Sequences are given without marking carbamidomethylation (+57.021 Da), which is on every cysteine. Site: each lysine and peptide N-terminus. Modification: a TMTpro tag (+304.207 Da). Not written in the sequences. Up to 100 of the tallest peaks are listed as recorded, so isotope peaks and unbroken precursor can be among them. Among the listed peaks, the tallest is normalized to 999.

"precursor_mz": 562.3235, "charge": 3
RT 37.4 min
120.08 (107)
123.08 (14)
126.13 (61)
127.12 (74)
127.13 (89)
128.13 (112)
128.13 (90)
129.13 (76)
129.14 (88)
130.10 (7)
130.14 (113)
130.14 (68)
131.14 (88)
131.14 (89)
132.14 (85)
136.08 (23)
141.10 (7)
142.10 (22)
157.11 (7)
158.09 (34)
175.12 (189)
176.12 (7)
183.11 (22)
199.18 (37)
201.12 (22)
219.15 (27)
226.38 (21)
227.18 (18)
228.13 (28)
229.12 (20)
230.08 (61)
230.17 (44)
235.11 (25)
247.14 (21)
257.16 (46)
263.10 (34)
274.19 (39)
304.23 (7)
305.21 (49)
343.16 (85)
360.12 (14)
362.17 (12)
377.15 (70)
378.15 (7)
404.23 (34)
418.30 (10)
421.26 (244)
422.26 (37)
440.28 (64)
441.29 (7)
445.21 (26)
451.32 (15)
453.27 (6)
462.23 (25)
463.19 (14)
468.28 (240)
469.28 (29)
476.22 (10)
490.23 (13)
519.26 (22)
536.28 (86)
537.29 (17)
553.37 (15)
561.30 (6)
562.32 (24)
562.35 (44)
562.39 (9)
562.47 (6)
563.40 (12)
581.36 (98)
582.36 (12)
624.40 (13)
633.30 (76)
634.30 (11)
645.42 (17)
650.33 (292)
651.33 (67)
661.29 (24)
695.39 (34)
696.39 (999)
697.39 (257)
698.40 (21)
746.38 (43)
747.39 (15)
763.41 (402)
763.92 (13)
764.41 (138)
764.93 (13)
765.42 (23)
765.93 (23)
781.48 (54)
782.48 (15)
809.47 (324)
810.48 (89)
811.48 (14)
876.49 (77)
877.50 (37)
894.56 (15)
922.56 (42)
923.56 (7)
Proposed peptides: {"YLDLILNDFVR": "very high"}
Mods: only the fixed ones; Intensity explained: 92%; Precursor neutral mass: 1683.949 Da; Residues whose order the peaks leave open: none
Annotated peaks:
| m/z | ion |
|---|---|
| 120.08 | Imm-F |
| 126.13 | reporter ion |
| 127.12 | reporter ion |
| 127.13 | reporter ion |
| 128.13 | reporter ion |
| 128.13 | reporter ion |
| 129.13 | reporter ion |
| 129.14 | reporter ion |
| 130.14 | reporter ion |
| 130.14 | reporter ion |
| 131.14 | reporter ion |
| 131.14 | reporter ion |
| 132.14 | reporter ion |
| 136.08 | Imm-Y |
| 157.11 | y1-H2O |
| 158.09 | y1-NH3 |
| 175.12 | y1 |
| 176.12 | y1 isotope |
| 199.18 | internal LI-CO |
| 201.12 | internal LD-CO |
| 219.15 | internal FV-CO |
| 227.18 | internal LI |
| 228.13 | internal LN |
| 229.12 | internal LD |
| 230.08 | internal ND |
| 235.11 | internal DF-CO |
| 247.14 | internal FV |
| 257.16 | y2-NH3 |
| 263.10 | internal DF |
| 274.19 | y2 |
| 305.21 | whole tag |
| 343.16 | internal LND |
| 362.17 | internal DFV |
| 377.15 | internal NDF |
| 378.15 | internal NDF isotope |
| 404.23 | y3-NH3 |
| 421.26 | y3 |
| 422.26 | y3 isotope |
| 440.28 | a1 |
| 441.29 | a1 isotope |
| 468.28 | b1 |
| 469.28 | b1 isotope |
| 476.22 | internal NDFV |
| 490.23 | internal LNDF |
| 519.26 | y4-NH3 |
| 536.28 | y4 |
| 537.29 | y4 isotope |
| 553.37 | a2 |
| 581.36 | b2 |
| 582.36 | b2 isotope |
| 633.30 | y5-NH3 |
| 634.30 | y5-NH3 isotope |
| 650.33 | y5 |
| 651.33 | y5 isotope |
| 696.39 | b3 |
| 697.39 | b3 isotope |
| 698.40 | b3 2nd isotope |
| 746.38 | y6-NH3 |
| 747.39 | y6-NH3 isotope |
| 763.41 | y6 |
| 764.41 | y6 isotope |
| 765.42 | y6 2nd isotope |
| 781.48 | a4 |
| 782.48 | a4 isotope |
| 809.47 | b4 |
| 810.48 | b4 isotope |
| 811.48 | b4 2nd isotope |
| 876.49 | y7 |
| 877.50 | y7 isotope |
| 894.56 | a5 |
| 922.56 | b5 |
| 923.56 | b5 isotope |

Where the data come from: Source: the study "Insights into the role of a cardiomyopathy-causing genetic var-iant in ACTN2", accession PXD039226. Species sampled: Mus musculus. The study asks how the cardiomyopathy-causing Actn2 p.Met228Thr missense variant affects the developing heart, using homozygous mouse embryos, which die before birth. Ventricles from wild-type and homozygous E15.5 embryos (6 per group) were compared by TMT-labelled quantitative proteomics, multiplexed in a single run. The sample: strain: C57BL/6J; material: embryonic heart ventricle; time: embryonic day 15.5; multiplexed genotypes: wild type and homozygous Actn2 p.Met228Thr (6 each). Enzymatic digestion was performed using trypsin. Measured on Q Exactive HF.